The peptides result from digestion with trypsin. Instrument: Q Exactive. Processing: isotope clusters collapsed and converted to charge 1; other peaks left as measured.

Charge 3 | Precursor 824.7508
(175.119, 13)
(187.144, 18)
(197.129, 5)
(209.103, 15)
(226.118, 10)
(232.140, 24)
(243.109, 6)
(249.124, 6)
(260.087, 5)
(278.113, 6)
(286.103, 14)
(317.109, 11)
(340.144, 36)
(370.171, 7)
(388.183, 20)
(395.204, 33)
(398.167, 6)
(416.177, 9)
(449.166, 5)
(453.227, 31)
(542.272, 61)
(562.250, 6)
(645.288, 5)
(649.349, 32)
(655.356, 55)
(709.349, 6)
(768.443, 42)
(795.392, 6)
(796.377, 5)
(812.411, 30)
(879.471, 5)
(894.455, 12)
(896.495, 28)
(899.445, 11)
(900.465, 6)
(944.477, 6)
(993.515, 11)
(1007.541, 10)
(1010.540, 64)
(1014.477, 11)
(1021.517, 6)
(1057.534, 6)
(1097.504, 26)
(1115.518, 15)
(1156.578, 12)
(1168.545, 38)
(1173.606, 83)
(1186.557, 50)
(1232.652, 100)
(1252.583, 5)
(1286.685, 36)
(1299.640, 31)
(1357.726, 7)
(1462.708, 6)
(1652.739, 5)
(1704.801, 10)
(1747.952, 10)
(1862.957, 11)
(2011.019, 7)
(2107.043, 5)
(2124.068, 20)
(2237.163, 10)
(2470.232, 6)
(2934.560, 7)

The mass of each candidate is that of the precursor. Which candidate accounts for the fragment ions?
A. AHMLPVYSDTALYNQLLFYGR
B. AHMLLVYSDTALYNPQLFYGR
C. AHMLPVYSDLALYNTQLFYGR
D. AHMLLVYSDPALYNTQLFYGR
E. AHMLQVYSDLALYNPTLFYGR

Pick A, AHMLPVYSDTALYNQLLFYGR. Per candidate, the matched b and y ions number 23 for A, 8 for B, 12 for C, 8 for D and 8 for E.

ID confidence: confident, 99%
Matched peaks: y1 (175.119), y2 (232.140), y3 (395.204), y4 (542.272), y5 (655.356), y6 (768.443), y7 (896.495), y8 (1010.540), y9 (1173.606), y10 (1286.685), y11 (1357.726), b2 (209.103), b3 (340.144), b4 (453.227), b6 (649.349), b7 (812.411), b8 (899.445), b9 (1014.477), b10 (1115.518), b11 (1186.557), b12 (1299.640), b13 (1462.708), b15 (1704.801), y7-NH3 (879.471), y8-NH3 (993.515), y9-NH3 (1156.578), b10-H2O (1097.504), b11-H2O (1168.545), internal PV (197.129), internal NQ (243.109), internal YN (278.113), internal PVYSD (562.250)